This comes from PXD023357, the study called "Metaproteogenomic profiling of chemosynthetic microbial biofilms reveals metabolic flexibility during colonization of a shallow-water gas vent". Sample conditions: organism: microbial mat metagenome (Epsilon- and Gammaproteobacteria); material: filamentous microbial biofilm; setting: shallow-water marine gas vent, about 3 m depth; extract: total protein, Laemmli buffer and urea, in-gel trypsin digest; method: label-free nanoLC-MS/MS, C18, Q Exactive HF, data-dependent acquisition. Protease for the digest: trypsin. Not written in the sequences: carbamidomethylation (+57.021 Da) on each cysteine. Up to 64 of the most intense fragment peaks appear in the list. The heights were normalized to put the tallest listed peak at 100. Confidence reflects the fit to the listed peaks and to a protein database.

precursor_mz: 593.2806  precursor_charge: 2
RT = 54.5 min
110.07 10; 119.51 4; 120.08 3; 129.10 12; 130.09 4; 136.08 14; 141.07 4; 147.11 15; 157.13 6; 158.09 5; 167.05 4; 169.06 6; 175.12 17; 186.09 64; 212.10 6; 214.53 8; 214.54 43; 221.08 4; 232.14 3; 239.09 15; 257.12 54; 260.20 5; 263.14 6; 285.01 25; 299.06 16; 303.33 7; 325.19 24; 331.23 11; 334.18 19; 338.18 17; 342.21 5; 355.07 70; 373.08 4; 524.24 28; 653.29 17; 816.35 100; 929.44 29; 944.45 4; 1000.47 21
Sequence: ANAIYEGEYR
Assignment confidence: high
Alternatives: none
Mods: none
Molecular formula: C52H76N14O18
Calculated mass: 1184.5462 Da
Error: +0.4 ppm
Matched intensity: 52%
Bond coverage: 7 of 9
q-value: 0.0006
Interpreted peaks: 175.12 (y1), 338.18 (y2), 524.24 (y4), 653.29 (y5), 816.35 (y6), 929.44 (y7), 1000.47 (y8), 186.09 (b2), 257.12 (b3), 169.06 (b2-NH3), 158.09 (a2), 136.08 (imm(Y))